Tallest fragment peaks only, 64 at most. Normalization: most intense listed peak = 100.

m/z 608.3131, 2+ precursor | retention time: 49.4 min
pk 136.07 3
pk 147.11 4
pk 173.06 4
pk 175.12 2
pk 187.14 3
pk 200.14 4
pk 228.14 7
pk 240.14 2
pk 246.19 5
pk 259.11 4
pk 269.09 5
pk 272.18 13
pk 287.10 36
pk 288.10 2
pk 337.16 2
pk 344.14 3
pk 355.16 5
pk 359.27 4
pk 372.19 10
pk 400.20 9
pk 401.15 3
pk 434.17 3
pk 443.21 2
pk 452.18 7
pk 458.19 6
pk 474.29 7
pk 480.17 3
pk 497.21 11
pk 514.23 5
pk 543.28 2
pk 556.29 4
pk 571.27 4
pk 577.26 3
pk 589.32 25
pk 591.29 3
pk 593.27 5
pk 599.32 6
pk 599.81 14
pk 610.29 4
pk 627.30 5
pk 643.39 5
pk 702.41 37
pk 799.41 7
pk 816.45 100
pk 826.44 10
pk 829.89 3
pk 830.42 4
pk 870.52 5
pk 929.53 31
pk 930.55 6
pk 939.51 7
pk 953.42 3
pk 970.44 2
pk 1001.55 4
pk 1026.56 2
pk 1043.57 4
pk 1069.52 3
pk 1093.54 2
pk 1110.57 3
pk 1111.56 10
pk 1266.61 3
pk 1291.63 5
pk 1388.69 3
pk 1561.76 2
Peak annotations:
  147.11 y1
  173.06 b2
  200.14 int(NI-CO)
  228.14 int(NI)
  246.19 y2
  259.11 a3
  269.09 b3-H2O
  287.10 b3
  359.27 y3
  474.29 y4
  497.21 b5-NH3
  514.23 b5
  589.32 y5
  599.32 parent-H2O^2
  599.81 parent-NH3^2
  610.29 b6-NH3
  627.30 b6
  702.41 y6
  799.41 y7-NH3
  816.45 y7
  929.53 y8
  953.42 b9-NH3
  970.44 b9
  1026.56 y9-NH3
  1043.57 y9
  1069.52 b10
Interpretation: DGNINIDDLVK
Estimated probability: 99%
Not ruled out: -
Modifications: none; Precursor mass error: -2.2 ppm; Intensity explained: 66%; Bond coverage: 9 of 10; Stretches of unproven order: D1-G2

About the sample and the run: The peptides result from digestion with trypsin.